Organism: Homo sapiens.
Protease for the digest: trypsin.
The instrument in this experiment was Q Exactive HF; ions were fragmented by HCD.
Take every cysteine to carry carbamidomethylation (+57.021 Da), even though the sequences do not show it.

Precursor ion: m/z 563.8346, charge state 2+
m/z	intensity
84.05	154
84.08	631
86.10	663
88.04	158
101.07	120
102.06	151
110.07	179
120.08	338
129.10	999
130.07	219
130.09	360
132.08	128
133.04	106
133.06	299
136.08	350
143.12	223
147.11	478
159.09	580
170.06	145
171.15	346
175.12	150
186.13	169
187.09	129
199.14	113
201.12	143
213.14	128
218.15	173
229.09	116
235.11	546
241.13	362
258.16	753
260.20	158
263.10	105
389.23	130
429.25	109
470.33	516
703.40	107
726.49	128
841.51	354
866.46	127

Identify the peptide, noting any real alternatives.
1. WVDGAKPLLK (99%)

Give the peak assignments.
imm. K-NH3 = 84.08, imm. L/I = 86.10, imm. D = 88.04, y1-H2O = 129.10, y1-NH3 = 130.09, y1 = 147.11, imm. W = 159.09, a2 = 258.16, y2 = 260.20, y4 = 470.33, y7 = 726.49, y8 = 841.51

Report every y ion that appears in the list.
y1, y2, y4, y7 and y8.

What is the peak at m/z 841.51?
The ion y8 gives the peak at m/z 841.51; it corresponds to the last 8 residues (DGAKPLLK), charge 1+.

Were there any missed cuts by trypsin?
None.

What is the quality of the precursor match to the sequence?
The calculated m/z comes out at 563.8346, for an error of 0.0 ppm.